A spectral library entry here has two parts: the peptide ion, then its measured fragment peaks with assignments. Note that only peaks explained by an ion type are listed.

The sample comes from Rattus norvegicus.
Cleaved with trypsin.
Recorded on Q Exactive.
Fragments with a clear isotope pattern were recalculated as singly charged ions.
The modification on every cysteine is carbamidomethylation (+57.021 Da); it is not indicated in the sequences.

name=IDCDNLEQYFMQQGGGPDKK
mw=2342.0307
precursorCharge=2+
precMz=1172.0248
213.0869; 6 <internal PD>
228.1343; 11 <internal NL>
229.1172; 11 <b2>
230.0764; 10 <internal DN>
270.1082; 6 <internal GPD>
275.2072; 26 <y2>
276.0640; 36 <internal DC>
341.1812; 14 <internal PDK>
343.1604; 7 <internal DNL>
389.1475; 16 <b3>
390.1065; 24 <internal CDN>
391.0908; 27 <internal DCD>
398.2028; 8 <internal GPDK>
487.2838; 10 <y4>
503.1911; 14 <internal CDNL>
504.1792; 16 <b4>
505.1326; 18 <internal DCDN>
544.3077; 16 <y5>
601.1912; 30 <b5-NH3>
601.3311; 14 <y6>
618.2158; 61 <b5>
658.3506; 70 <y7>
714.2735; 8 <b6-NH3>
731.3003; 17 <b6>
768.3917; 7 <y8-H2O>
769.3801; 38 <y8-NH3>
786.4080; 18 <y8>
843.3206; 9 <b7-NH3>
897.4401; 22 <y9-NH3>
914.4655; 20 <y9>
988.4056; 7 <b8>
1045.5059; 45 <y10>
1175.5573; 8 <y11-NH3>
1192.5728; 85 <y11>
1338.6029; 9 <y12-NH3>
1355.6417; 100 <y12>
1465.6703; 9 <y13-H2O>
1466.6606; 45 <y13-NH3>
1483.7070; 54 <y13>
1594.7180; 26 <y14-H2O>
1612.7343; 83 <y14>
1725.8107; 12 <y15>
1954.8737; 8 <y17>
$$$$
Conf.: secure, 99%

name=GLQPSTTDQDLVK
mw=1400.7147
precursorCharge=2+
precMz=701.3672
101.0713; 100 <immonium Q>
129.1019; 11 <y1-H2O>
130.0862; 6 <y1-NH3>
143.1178; 62 <a2>
147.1125; 17 <y1>
171.1129; 33 <b2>
185.0919; 5 <internal PS>
246.1821; 6 <y2>
299.1701; 8 <b3>
359.2691; 3 <y3>
474.2942; 6 <y4>
502.2158; 6 <internal PSTTD>
602.3484; 11 <y5>
717.3782; 7 <y6>
818.4244; 8 <y7>
919.4634; 11 <y8>
1006.5002; 16 <y9>
1103.5554; 85 <y10>
1213.5995; 15 <y11-H2O>
$$$$
Conf.: secure, 99%

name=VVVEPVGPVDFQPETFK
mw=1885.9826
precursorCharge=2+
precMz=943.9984
130.0859; 6 <y1-NH3>
147.1122; 7 <y1>
157.0963; 6 <internal VG>
169.1331; 47 <internal PV-CO>
171.1487; 47 <a2>
197.1267; 14 <internal PV>
199.1436; 100 <b2>
201.1235; 7 <internal VE-CO>
229.1172; 24 <internal VE>
254.1485; 15 <internal PVG>
294.1797; 10 <y2>
298.2116; 36 <b3>
312.1534; 6 <internal PVD>
326.1719; 10 <internal VEP>
328.1858; 10 <internal VVE>
395.2244; 6 <y3>
427.2555; 10 <b4>
565.2975; 8 <internal PVGPVD>
587.2824; 7 <internal PVDFQ>
603.3143; 6 <y5-H2O>
604.3003; 9 <y10^2>
621.3231; 88 <y5>
731.3736; 8 <y6-H2O>
896.4467; 25 <y7>
1011.4793; 33 <y8>
1207.5961; 28 <y10>
1264.6165; 65 <y11>
1460.7377; 76 <y13>
$$$$
Conf.: secure, 99%